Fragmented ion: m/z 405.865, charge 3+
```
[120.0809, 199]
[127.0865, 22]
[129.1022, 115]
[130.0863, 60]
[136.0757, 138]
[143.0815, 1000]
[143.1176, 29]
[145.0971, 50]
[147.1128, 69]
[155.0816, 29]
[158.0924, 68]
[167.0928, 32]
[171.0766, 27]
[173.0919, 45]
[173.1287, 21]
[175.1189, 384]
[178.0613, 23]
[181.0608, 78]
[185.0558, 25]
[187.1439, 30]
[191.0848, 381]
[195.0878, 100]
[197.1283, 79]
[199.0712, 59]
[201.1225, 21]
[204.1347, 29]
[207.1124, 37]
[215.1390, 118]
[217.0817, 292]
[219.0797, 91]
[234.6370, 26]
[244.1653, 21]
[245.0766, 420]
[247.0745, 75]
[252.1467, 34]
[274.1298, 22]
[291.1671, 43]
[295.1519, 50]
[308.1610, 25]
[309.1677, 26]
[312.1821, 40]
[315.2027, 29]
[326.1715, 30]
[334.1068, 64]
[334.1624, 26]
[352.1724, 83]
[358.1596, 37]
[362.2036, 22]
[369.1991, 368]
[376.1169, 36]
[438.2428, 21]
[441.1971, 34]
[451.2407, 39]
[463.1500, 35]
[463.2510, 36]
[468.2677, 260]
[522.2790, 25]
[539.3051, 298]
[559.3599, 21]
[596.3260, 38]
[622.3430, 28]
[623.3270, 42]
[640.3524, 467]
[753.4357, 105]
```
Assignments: 175.12 is y1, 369.20 is y3, 468.27 is y4, 234.64 is y4^2, 539.31 is y5, 640.35 is y6, 753.44 is y7, 219.08 is b2, 334.11 is b3, 463.15 is b4, 158.09 is y1-17, 295.15 is y2-17, 352.17 is y3-17, 451.24 is y4-17, 522.28 is y5-17, 622.34 is y6-18, 623.33 is y6-17, 191.08 is a2, 145.10 is internal TA-28, 155.08 is internal TA-18, 167.09 is internal GH-28, 173.09 is internal TA, 187.14 is internal IT-28, 195.09 is internal GH, 197.13 is internal IT-18, 215.14 is internal IT, 217.08 is internal DE-28, 245.08 is internal DE, 247.07 is internal MD, 358.16 is internal DEI, 376.12 is internal MDE
Sequences that fit:
* SMDEITAVGHR	secure
Modifications: none | Chemical formula: C49H82N16O18S | Theoretical neutral mass: 1214.5714 Da | Intensity explained: 63% | Bond coverage: 8 of 10 | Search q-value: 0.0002 | Taxon: Treponema denticola | Stretches of unproven order: S1-M2, G9-H10

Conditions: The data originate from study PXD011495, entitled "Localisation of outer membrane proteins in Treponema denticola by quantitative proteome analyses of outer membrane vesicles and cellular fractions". Biological source: Treponema denticola ATCC 35405. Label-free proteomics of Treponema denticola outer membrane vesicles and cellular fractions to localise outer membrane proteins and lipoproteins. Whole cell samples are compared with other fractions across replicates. SDS-PAGE for 6 min, in-gel trypsin digestion, Orbitrap (Q Exactive) LC-MS/MS, label-free quantification with MaxQuant. The sample: strain: ATCC 35405. Cleavage enzyme: trypsin. Acquisition instrument: Q Exactive.